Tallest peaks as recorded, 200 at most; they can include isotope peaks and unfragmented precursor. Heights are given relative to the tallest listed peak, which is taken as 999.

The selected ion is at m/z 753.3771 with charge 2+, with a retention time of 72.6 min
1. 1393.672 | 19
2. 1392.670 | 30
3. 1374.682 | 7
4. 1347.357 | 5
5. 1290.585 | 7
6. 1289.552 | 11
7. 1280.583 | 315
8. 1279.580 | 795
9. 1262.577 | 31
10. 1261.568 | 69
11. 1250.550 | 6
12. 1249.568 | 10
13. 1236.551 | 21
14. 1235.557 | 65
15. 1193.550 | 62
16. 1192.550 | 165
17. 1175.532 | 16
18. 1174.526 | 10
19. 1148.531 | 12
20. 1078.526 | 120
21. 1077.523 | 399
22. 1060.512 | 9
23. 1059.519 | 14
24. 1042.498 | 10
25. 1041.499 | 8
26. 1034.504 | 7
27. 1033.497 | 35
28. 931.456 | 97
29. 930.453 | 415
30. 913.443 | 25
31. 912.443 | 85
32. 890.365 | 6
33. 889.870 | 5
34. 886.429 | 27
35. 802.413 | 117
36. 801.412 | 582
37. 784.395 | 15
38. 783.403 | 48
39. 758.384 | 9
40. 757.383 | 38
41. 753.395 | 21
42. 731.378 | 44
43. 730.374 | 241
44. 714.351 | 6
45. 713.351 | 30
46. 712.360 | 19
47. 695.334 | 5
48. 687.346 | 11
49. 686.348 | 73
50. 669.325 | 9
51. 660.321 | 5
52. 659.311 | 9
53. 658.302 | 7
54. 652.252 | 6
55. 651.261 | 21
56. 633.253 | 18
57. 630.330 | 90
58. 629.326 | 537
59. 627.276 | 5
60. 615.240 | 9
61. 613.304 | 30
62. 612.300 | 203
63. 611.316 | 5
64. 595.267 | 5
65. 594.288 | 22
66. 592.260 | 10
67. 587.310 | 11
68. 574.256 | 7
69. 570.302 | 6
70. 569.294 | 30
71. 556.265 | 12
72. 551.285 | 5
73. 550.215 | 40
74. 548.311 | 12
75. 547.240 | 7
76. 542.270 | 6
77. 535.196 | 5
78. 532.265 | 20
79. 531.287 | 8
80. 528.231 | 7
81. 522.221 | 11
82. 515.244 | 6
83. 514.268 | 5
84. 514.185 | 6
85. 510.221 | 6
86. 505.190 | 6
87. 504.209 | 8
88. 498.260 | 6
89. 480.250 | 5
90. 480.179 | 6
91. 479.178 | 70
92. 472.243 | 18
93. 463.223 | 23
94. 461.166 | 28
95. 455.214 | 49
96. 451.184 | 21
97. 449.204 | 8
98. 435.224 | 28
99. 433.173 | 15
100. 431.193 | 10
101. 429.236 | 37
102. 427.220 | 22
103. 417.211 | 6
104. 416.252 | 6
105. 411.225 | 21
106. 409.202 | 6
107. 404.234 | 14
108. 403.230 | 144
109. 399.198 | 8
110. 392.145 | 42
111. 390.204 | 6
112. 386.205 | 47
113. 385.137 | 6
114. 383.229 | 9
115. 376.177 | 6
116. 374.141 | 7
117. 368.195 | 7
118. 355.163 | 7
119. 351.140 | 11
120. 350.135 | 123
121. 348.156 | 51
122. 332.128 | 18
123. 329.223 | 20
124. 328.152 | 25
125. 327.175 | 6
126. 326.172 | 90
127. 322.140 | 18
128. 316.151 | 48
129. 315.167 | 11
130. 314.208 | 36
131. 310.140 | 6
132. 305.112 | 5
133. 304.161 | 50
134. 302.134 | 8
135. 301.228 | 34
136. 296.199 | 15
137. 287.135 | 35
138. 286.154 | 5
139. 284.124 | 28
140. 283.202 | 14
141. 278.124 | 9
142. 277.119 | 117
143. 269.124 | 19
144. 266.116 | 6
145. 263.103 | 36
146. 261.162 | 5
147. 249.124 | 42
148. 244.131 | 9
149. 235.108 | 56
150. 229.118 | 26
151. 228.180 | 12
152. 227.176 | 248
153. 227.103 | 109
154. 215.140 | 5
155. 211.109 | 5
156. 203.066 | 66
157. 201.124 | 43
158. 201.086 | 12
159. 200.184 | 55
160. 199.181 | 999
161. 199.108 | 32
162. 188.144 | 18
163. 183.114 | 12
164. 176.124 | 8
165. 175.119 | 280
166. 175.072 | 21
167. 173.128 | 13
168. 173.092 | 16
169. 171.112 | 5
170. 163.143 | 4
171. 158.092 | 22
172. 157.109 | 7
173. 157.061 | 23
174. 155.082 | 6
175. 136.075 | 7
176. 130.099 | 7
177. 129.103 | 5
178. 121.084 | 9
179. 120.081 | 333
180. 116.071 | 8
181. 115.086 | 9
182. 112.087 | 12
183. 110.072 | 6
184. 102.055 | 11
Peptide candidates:
1. LISDFEATPEVER (99%)
Molecular formula: C66H104N16O24
Calculated monoisotopic mass: 1504.7409 Da
Precursor mass error: -0.9 ppm
Share of listed intensity explained: 87%
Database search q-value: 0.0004
From protein: Lrp/AsnC family transcriptional regulator (FQA18_02725, A0A558GEG8)
Residues: 117-129
Fragment annotation: 175.119 y1+ | 304.161 y2+ | 403.230 y3+ | 629.326 y5+ | 730.374 y6+ | 801.412 y7+ | 930.453 y8+ | 1077.523 y9+ | 1192.550 y10+ | 1279.580 y11+ | 1392.670 y12+ | 227.176 b2+ | 314.208 b3+ | 429.236 b4+ | 157.109 y1-H2O+ | 158.092 y1-NH3+ | 286.154 y2-H2O+ | 287.135 y2-NH3+ | 386.205 y3-NH3+ | 515.244 y4-NH3+ | 611.316 y5-H2O+ | 612.300 y5-NH3+ | 712.360 y6-H2O+ | 713.351 y6-NH3+ | 783.403 y7-H2O+ | 912.443 y8-H2O+ | 1059.519 y9-H2O+ | 1175.532 y10-NH3+ | 1261.568 y11-H2O+ | 296.199 b3-H2O+ | 411.225 b4-H2O+ | 199.181 a2+ | 155.082 internal AT-H2O | 171.112 internal TP-CO | 173.092 internal AT | 173.128 internal IS-CO | 175.072 internal SD-CO | 183.114 internal IS-H2O | 199.108 internal TP | 201.086 internal EA | 201.124 internal IS | 203.066 internal SD | 211.109 internal EV-H2O | 227.103 internal PE | 229.118 internal EV | 235.108 internal DF-CO | 249.124 internal FE-CO | 263.103 internal DF | 277.119 internal FE | 284.124 internal EAT-H2O | 302.134 internal EAT | 310.140 internal TPE-H2O | 316.151 internal ISD | 326.172 internal PEV | 328.152 internal TPE | 348.156 internal FEA | 350.135 internal SDF | 392.145 internal DFE | 427.220 internal TPEV | 449.204 internal FEAT | 455.214 internal PEVE | 463.223 internal ISDF | 479.178 internal SDFE | 102.055 immonium E | 112.087 immonium R-NH3 | 120.081 immonium F | 121.084 immonium F M+1 | 176.124 y1+ M+1 | 200.184 a2+ M+1 | 228.180 b2+ M+1 | 278.124 internal FE M+1 | 327.175 internal PEV M+1 | 351.140 internal SDF M+1 | 404.234 y3+ M+1 | 480.179 internal SDFE M+1 | 613.304 y5-NH3+ M+1 | 630.330 y5+ M+1 | 714.351 y6-NH3+ M+1 | 731.378 y6+ M+1 | 802.413 y7+ M+1 | 913.443 y8-H2O+ M+1 | 931.456 y8+ M+1 | 1078.526 y9+ M+1 | 1193.550 y10+ M+1 | 1262.577 y11-H2O+ M+1 | 1280.583 y11+ M+1 | 1393.672 y12+ M+1

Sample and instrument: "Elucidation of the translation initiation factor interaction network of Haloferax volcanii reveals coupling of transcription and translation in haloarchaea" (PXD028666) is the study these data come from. Sampled organism(s): Haloferax volcanii. Recorded for this sample: material: cytoplasmic extract, nickel affinity eluate; extract: His6-tag co-affinity isolation, tryptic digest. enzyme=trypsin. The spectra come from LTQ Orbitrap Velos, and fragmentation was by HCD.